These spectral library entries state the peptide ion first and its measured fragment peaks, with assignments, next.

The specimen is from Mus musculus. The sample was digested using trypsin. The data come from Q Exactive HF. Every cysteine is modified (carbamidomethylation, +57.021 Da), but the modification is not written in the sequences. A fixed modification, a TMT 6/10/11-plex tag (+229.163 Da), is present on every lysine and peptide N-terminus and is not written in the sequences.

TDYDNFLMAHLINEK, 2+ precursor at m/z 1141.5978
138.055; 155
157.364; 39
176.160; 61
186.153; 44
188.160; 146
209.104; 54 internal AH
211.480; 41
211.498; 42
211.507; 808
230.170; 1000 intact tag
241.220; 42
315.259; 40
331.218; 174 b1
376.276; 266 y1
446.245; 649 b2
453.228; 64 internal LMAH
505.318; 193 y2
609.309; 60 b3
619.361; 270 y3
626.335; 58
654.977; 51
724.335; 522 b4
732.445; 223 y4
838.380; 392 b5
845.531; 145 y5
957.454; 143 a6
982.591; 74 y6
985.448; 391 b6
1098.531; 329 b7
1229.572; 85 b8
1230.573; 154
1300.608; 83 b9
1301.615; 136
P(correct): 99%

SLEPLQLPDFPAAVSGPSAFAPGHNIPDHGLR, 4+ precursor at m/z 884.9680
120.081; 105 Imm-F
141.102; 132 internal PA-CO
167.082; 41 internal PS-H2O
169.097; 243 internal PA
175.119; 81 y1
183.149; 104 internal PL-CO
185.092; 125 internal PS
195.088; 37 internal GH
211.144; 57 internal PL
213.087; 421 internal PD
227.103; 61 internal EP
228.171; 35
230.170; 214 intact tag
240.134; 275 internal PAA
256.129; 52 internal PSA
304.028; 33
311.208; 83
314.150; 49
317.202; 107 b1
326.171; 53 internal LPD
328.695; 109
332.160; 78
339.203; 202 internal PLQ
345.224; 67 y3
356.146; 65
360.155; 103 internal PDF
364.161; 39
376.276; 99
382.172; 53
385.236; 45
402.292; 66 a2
406.183; 56 internal PGHN
430.287; 185 b2
477.324; 65
482.284; 642 y4
519.267; 48 internal PGHNI
528.246; 34 internal PDFPA
531.335; 90 a3
558.326; 45
559.329; 1000 b3
571.288; 35 internal PSAFAP
606.815; 50 y11(2+)
656.382; 152 b4
677.337; 33 y6-NH3
694.363; 256 y6
709.333; 46
735.942; 54
741.471; 111 a5
769.466; 359 b5
785.476; 45
786.493; 81
835.013; 38
869.530; 85 a6
897.525; 522 b6
921.490; 77 y8
982.614; 35 a7
1010.608; 177 b7
1115.567; 37 y10
1212.624; 277 y11
1222.690; 36 b9
1283.661; 79 y12
1430.732; 65 y13
1742.874; 36 y17
1829.903; 45 y18
P(correct): 99%

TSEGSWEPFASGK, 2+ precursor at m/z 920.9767
120.081; 51 Imm-F
136.076; 58
138.055; 89
141.102; 45
159.092; 51 Imm-W
169.097; 45
169.134; 123
173.150; 36
175.119; 54
175.156; 59
176.160; 92
183.149; 76
186.153; 38
188.160; 104
197.129; 76
198.124; 55
211.144; 35
217.133; 45 internal PF-CO
226.119; 275
230.170; 1000 intact tag
245.128; 50 internal PF
256.129; 47
287.191; 63
297.156; 79
298.176; 37
303.223; 107 a1
313.243; 59
316.165; 36 internal PFA
323.171; 34
331.218; 146 b1
368.193; 47
376.276; 167 y1
390.255; 47 a2
418.250; 86 b2
433.297; 197 y2
516.262; 61
519.298; 114 a3
520.329; 255 y3
547.292; 220 b3
589.387; 32
591.366; 185 y4
604.314; 137 b4
617.382; 89
629.418; 50
663.351; 166 a5
673.336; 76 b5-H2O
678.362; 65
691.346; 281 b5
738.436; 58 y5
831.420; 30
835.488; 469 y6
839.554; 33
842.492; 52
849.430; 197 a6
859.412; 55 b6-H2O
877.425; 135 b6
946.517; 59 y7-H2O
964.529; 66 y7
978.471; 79 a7
988.457; 33 b7-H2O
1006.467; 295 b7
1010.582; 39
1228.580; 77
1683.817; 57
P(correct): 99%

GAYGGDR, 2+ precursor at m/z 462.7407
136.076; 282 Imm-Y
141.103; 181
149.045; 82
157.109; 49 y1-H2O
158.056; 51
158.093; 365 y1-NH3
159.092; 126
166.061; 57
167.056; 98
169.097; 97
175.119; 1000 y1
176.160; 92
185.129; 62
187.087; 64
188.092; 150
188.160; 126
200.144; 83
212.103; 59
215.114; 62
225.043; 59
230.170; 713 intact tag
231.977; 49
235.119; 97
244.135; 53
249.988; 77
251.150; 49
255.150; 109
259.197; 48 a1
272.176; 102
273.120; 69 y2-NH3
273.213; 57
287.192; 164 b1
288.146; 105
302.146; 74
303.659; 52
319.173; 46
330.141; 69 y3-NH3
330.234; 183 a2
341.018; 54
342.997; 51
358.229; 290 b2
359.029; 486
359.213; 51
376.276; 122
387.163; 104 y4-NH3
390.210; 116
393.141; 55 internal YGGD
404.190; 52 y4
430.766; 56
470.236; 54
487.263; 587
493.298; 125 a3
521.293; 156 b3
550.226; 62 y5-NH3
567.253; 69 y5
578.314; 151 b4
624.323; 74
635.336; 108 b5
695.312; 75
749.320; 49
750.325; 68
750.363; 100 b6
766.348; 191
767.349; 268
P(correct): 99%

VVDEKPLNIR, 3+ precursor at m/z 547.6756
120.081; 110
132.081; 53
136.076; 115
158.093; 93 y1-NH3
159.092; 84
170.060; 87
173.150; 63
175.119; 360 y1
176.160; 60
183.150; 70
186.153; 47
188.160; 50
200.140; 51
211.144; 58
229.167; 48
230.170; 1000 intact tag
234.124; 35
248.181; 37
251.150; 35
271.177; 34 y2-NH3
288.203; 47 y2
301.130; 40
301.244; 128 a1
313.244; 39
325.187; 63 internal PLN
329.239; 148 b1
343.254; 21
376.276; 242
380.189; 55
385.220; 43 y3-NH3
386.259; 35
428.307; 51 b2
485.323; 35 y6(2+)
487.308; 76
491.302; 30
501.323; 78
515.321; 237
543.335; 175 b3
549.846; 88 y7(2+)
556.366; 66
602.334; 31 internal DEK
606.392; 52
612.383; 119 y5
656.893; 38 y9(2+)
663.413; 40
669.450; 63
672.377; 74 b4
677.411; 80 b8(2+)
689.403; 49
701.403; 46 internal VDEK
706.428; 36
733.433; 33
741.949; 69
742.446; 106
743.951; 38
872.506; 33
936.577; 43
940.556; 36
941.557; 56
943.566; 34
1324.757; 47
1326.755; 54
1330.778; 34
1332.775; 39
P(correct): 99%